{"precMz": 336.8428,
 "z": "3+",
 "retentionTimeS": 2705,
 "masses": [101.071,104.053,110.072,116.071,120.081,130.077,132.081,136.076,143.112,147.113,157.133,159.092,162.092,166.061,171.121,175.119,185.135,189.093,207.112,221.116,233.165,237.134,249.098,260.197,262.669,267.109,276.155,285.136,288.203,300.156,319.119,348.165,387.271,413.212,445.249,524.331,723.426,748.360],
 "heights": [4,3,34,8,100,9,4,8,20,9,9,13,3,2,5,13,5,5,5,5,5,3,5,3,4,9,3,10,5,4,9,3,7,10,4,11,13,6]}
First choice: LFSTFHEK - 85%
Modifications: none; Elemental formula: C48H69N11O13; Monoisotopic mass: 1007.5076 Da; Share of listed intensity explained: 53%; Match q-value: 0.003; From protein: aldose reductase (AKR1E2, A0A8V0YRQ5); Position in protein: 79-86; Order not shown by the fragments: L1-F2, T4-F5
Annotation:
H immonium	110.07
F immonium	120.08
y1	147.11
y3 2+	207.11
y5 3+	221.12
a2	233.17
internal HE-H2O	249.10
internal HE	267.11
y2	276.16
internal FH	285.14
y3	413.21
y6	748.36

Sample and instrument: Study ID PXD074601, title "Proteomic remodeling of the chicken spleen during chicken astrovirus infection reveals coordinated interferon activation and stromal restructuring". Species: Gallus gallus. Conditions of this sample: strain: specific-pathogen-free White Leghorn; material: spleen; time: 4 days post-infection. Proteins were cut into peptides with trypsin. The instrument used was Q Exactive.